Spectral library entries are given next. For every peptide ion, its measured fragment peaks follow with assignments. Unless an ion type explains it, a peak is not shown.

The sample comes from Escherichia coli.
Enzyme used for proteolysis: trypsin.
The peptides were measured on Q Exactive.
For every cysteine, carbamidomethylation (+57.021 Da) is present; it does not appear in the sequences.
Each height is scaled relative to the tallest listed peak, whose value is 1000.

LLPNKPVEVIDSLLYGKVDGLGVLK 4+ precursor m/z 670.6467
129.102 [234] "y1-H2O"
199.180 [1000] "a2"
227.175 [368] "b2"
260.197 [183] "y2"
586.391 [185] "y6"
701.419 [170] "y7"
788.951 [232] "y15++"
800.487 [211] "y8"
818.471 [301] "y23+++"
845.491 [214] "y16++"
959.542 [193] "y18++"
985.605 [330] "y10"
1057.611 [691] "y20++"
1148.664 [188] "y11"
1261.750 [157] "y12"
Confidence in the match: 99%

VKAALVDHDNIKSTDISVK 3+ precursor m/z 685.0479
129.102 [1000] "y1-H2O"
147.113 [132] "y1"
228.134 [123] "int NI"
228.170 [90] "b2"
256.165 [65] "int AAL"
282.181 [83] "b3-NH3"
333.214 [105] "y3"
446.297 [214] "y4"
552.815 [72] "y10++"
652.024 [195] "y18+++"
678.859 [225] "y12++"
736.373 [148] "y13++"
749.404 [144] "y7"
785.909 [204] "y14++"
842.451 [157] "y15++"
877.500 [181] "y8"
877.968 [246] "y16++"
913.486 [835] "y17++"
Confidence in the match: 99%